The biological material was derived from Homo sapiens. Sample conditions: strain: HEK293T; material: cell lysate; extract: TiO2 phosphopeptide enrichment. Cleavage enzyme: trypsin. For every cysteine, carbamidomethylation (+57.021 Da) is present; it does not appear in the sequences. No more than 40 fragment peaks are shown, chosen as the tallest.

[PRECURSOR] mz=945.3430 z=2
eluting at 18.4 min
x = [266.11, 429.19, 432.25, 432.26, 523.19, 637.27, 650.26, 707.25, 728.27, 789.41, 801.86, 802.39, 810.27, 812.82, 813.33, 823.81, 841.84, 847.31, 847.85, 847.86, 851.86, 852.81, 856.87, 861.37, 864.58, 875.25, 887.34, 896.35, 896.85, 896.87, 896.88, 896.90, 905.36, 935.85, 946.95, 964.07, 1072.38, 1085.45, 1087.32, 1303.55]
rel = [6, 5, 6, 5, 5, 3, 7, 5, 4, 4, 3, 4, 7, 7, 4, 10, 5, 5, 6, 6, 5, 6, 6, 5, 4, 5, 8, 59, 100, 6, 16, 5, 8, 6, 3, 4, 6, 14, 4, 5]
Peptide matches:
1. (-17.03)-QGPPCS(+79.97)DS(+79.97)EEEVERK (0.90)
Mods: cyclisation to pyroglutamate on the N-terminus, phosphorylation on S6 and phosphorylation on S8
Elemental formula: C69H110N20O36P2S
Calculated monoisotopic mass: 1888.6588 Da
Explained intensity: 54%
Neutral mass: 1888.671 Da
Residues whose order the peaks leave open: Q1-P3, P4-C5, S6-D7, S8-E9, E10-V12, E13-K15
Ion assignments: {"y_3": 432.25, "y_6": 789.41, "y_8": 1085.45, "b_3": 266.11, "b_5": 523.19, "y_13-NH3 2+": 852.81, "b_7-H3PO4": 707.25, "precursor-H3PO4 2+": 896.35, "precursor-H3PO4 2+ isotope": 896.85}